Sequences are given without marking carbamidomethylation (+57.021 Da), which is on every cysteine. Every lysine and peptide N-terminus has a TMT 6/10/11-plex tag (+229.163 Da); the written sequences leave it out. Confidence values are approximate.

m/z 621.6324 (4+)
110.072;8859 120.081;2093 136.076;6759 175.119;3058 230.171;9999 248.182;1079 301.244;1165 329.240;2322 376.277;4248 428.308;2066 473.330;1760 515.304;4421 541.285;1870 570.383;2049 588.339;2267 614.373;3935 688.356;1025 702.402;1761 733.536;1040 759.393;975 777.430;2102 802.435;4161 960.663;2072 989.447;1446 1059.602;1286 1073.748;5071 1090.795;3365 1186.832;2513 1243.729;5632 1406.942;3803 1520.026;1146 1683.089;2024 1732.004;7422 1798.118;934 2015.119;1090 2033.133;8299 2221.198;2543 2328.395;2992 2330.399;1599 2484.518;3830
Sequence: VVCVDYISLDKKK (prob. 0.99)
Mods: only the fixed ones
Chemical formula: C102[13C]16H199N21[15N]4O29S
Theoretical neutral mass: 2482.5004 Da
Matched intensity: 30%
Backbone bonds with an ion: 7 of 12
Protein's organism: Homo sapiens
Assigned peaks: imm(Y) (136.076), whole tag (230.171), a1 (301.244), b1 (329.240), y1 (376.277), b2 (428.308), b3 (588.339), y2 (733.536), b5 (802.435), y3 (1090.795)

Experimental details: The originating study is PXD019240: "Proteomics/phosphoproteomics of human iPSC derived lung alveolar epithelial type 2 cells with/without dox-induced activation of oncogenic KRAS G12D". The sample derives from Homo sapiens. Conditions of this sample: strain: iPSC line with NKX2-1 GFP and SFTPC tdTomato reporters; material: iPSC-derived alveolar epithelial type 2 cells; genotype: doxycycline-inducible KRAS G12D in AAVS1; extract: whole proteome; tmt mix: doxycycline vs vehicle. Proteins were cut into peptides with trypsin. Acquisition was done on Q Exactive HF-X. Processing: isotope clusters collapsed and converted to charge 1; other peaks left as measured.